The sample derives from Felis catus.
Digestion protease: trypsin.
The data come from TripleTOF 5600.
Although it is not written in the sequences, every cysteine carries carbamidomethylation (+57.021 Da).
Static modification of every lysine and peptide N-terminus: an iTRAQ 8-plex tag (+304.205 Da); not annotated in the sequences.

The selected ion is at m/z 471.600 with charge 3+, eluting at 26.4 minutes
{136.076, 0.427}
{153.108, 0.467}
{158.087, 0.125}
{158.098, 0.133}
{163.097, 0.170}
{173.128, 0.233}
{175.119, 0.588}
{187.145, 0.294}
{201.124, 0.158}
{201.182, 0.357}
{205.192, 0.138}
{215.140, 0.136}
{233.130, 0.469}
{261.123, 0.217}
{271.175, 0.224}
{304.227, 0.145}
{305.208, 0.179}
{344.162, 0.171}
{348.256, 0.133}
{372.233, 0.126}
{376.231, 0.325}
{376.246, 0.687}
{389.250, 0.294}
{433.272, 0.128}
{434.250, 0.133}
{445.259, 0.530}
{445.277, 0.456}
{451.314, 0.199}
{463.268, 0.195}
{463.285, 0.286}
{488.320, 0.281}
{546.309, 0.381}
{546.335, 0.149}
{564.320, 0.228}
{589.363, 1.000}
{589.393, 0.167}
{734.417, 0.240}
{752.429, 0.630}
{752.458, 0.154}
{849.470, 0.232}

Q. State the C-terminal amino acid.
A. That is arginine (R).

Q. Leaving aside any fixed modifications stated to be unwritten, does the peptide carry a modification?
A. No, there is none to report.

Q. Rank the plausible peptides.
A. ASTPYTVTLR [99%]

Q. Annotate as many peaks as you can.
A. y5 = 589.363; b1 = 376.246; y6 = 752.429; y1 = 175.119; PY-CO internal = 233.130; b2-H2O = 445.277; imm(Y) = 136.076; b3-H2O = 546.309; TL-CO internal = 187.145; y3 = 389.250; b2 = 463.285; y4 = 488.320; y6-H2O = 734.417; TV-CO internal = 173.128; y7 = 849.470; b3 = 564.320; y2-NH3 = 271.175; PY internal = 261.123; TV internal = 201.124; TL internal = 215.140; a1 = 348.256

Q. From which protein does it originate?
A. Tenascin C (TNC, A0ABI7X4E5), residues 1318 to 1327.